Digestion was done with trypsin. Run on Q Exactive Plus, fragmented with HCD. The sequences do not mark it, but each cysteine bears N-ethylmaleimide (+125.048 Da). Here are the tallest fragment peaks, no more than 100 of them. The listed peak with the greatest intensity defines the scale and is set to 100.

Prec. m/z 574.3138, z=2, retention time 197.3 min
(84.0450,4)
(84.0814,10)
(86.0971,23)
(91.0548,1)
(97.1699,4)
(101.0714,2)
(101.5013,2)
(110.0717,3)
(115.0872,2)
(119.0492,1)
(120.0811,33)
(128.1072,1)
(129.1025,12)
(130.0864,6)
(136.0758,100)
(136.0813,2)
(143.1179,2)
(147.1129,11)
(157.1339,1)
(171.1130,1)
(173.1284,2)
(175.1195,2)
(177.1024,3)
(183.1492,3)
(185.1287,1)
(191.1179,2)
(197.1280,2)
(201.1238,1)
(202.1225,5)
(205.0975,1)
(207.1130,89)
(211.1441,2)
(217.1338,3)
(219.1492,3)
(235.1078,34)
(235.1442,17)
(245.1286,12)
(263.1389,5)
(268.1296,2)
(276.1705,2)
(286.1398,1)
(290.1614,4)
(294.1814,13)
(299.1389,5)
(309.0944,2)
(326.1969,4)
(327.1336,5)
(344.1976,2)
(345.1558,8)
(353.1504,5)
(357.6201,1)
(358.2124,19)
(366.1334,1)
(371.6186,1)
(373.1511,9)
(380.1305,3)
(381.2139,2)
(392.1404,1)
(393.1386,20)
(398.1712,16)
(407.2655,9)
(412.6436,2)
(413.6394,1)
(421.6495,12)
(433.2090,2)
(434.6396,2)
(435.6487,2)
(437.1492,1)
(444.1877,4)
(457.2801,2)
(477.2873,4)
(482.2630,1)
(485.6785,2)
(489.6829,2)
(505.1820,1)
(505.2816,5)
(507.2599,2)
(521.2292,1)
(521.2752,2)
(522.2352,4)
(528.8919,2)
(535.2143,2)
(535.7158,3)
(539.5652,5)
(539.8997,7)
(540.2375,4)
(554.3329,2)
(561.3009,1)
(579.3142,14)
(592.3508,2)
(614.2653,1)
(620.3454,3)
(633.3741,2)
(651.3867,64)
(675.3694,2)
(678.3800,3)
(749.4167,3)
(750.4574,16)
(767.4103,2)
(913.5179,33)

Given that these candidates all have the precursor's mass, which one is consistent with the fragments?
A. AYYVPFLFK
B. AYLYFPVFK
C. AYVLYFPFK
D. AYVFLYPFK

A, sequence AYYVPFLFK. Matches (b and y ions) = 10 for A, 4 for B, 4 for C and 4 for D.

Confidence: 99%
What each peak is: 84.0814 (immonium K-17), 86.0971 (immonium L/I), 120.0811 (immonium F), 129.1025 (y1-18), 130.0864 (y1-17), 136.0758 (immonium Y), 147.1129 (y1), 197.1280 (internal VP), 207.1130 (a2), 217.1338 (internal PF-28), 235.1078 (b2), 235.1442 (internal YV-28), 245.1286 (internal PF), 263.1389 (internal YV), 276.1705 (y2-18), 294.1814 (y2), 299.1389 (internal YY-28), 326.1969 (y5^2+), 327.1336 (internal YY), 344.1976 (internal VPF), 358.2124 (internal PFL), 398.1712 (b3), 407.2655 (y3), 457.2801 (internal VPFL), 505.2816 (internal PFLF), 507.2599 (internal YVPF), 554.3329 (y4), 651.3867 (y5), 750.4574 (y6), 913.5179 (y7)